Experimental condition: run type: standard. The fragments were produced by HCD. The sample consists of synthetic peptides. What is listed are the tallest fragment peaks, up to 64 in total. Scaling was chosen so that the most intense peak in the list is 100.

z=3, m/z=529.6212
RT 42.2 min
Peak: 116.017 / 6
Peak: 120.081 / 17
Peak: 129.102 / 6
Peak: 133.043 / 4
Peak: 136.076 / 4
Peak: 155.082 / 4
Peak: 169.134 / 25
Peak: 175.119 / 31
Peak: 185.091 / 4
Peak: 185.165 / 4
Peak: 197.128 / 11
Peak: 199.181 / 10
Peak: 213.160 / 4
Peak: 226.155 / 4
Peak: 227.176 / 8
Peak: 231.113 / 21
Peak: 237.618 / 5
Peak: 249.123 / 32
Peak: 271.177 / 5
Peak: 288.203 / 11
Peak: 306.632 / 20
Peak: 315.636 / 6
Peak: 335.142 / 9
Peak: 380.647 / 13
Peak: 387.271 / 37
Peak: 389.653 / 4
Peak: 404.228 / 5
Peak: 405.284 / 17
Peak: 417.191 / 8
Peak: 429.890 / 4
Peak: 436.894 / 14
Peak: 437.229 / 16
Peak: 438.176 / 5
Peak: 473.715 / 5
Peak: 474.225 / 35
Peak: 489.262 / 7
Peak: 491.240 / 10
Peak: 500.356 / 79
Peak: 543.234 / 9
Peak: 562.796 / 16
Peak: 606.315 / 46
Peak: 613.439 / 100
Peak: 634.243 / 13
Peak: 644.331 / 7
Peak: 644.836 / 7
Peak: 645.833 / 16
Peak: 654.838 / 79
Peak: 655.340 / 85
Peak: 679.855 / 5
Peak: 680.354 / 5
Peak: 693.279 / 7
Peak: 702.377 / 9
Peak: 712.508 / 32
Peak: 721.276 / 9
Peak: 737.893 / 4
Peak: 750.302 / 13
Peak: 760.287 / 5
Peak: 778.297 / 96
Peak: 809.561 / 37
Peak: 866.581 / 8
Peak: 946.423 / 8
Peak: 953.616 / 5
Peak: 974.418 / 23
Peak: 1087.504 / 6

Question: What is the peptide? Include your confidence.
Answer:
1. RMEGC[+57.0215]SGPVLLVLR (very high)

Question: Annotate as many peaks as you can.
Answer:
175.119	y1
288.203	y2
387.271	y3
500.356	y4
613.439	y5
712.508	y6
809.561	y7
405.284	y7++
866.581	y8
953.616	y9
417.191	b3
634.243	b5
721.276	b6
778.297	b7
389.653	b7++
438.176	b8++
974.418	b9
1087.504	b10
271.177	y2-NH3
760.287	b7-H2O
380.647	b7-H2O++
693.279	a6
750.302	a7
946.423	a9
155.082	int(GP)
169.134	int(PV-CO)
185.165	int(VL-CO)
197.128	int(PV)
199.181	int(LL-CO)
213.160	int(VL)
227.176	int(LL)
133.043	imm. C(cam)

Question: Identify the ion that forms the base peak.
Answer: It is y5 at m/z 613.439: the last 5 residues (LLVLR), charge 1+.

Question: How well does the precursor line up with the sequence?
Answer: We calculate m/z 529.6217, so the error is -0.9 ppm.

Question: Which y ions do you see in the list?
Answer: y1, y2, y3, y4, y5, y6, y7, y8 and y9.